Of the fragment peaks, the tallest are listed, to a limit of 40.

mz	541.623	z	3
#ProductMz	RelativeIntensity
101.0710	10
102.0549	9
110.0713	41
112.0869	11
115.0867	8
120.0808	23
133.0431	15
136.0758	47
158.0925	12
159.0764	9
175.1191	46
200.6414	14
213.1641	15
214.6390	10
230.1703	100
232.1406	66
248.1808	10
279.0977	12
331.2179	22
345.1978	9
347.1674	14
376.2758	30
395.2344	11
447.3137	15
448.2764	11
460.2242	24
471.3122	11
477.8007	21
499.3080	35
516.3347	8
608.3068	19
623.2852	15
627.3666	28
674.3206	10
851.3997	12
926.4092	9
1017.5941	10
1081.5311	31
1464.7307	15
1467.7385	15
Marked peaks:
- 175.12: y1 +R
- 395.23: y4++ +C(cam)PK(tmt)
- 448.28: b2 +(tmt)-FA
- 608.31: b3 +C(cam)
- 158.09: y1-NH3
- 102.05: E immonium
- 112.09: R-NH3 immonium
- 120.08: F immonium
- 133.04: C(cam) immonium
- 230.17: whole tag
Shortlist:
* (tmt)-FAC(cam)PEC(cam)PK(tmt)R 0.90
Modified residues: a TMT 6/10/11-plex tag on the N-terminus, carbamidomethylation on C3, carbamidomethylation on C6 and a TMT 6/10/11-plex tag on K8
Elemental formula: C65[13C]8H117N17[15N]2O18S2
Theoretical neutral mass: 1621.8474 Da
Matched intensity: 31%
From protein: Transcription factor Sp1 (SP1, P08047)
Species: Homo sapiens
Residues the ladder does not order: F1-A2, P4-E5, C6-K8

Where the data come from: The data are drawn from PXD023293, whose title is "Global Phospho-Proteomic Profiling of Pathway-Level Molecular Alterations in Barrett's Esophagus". Source organism: Homo sapiens. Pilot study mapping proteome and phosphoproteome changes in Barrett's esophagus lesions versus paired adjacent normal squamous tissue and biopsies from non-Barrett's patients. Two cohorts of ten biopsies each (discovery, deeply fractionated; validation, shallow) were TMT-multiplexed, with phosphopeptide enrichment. Recorded for this sample: material: esophageal biopsy; multiplexed: Barrett's esophagus, paired adjacent normal and non-Barrett's control biopsies. Enzyme used for proteolysis: trypsin. MS instrument: Q Exactive HF-X. Charge deconvolution was applied to those fragments whose charge was readable.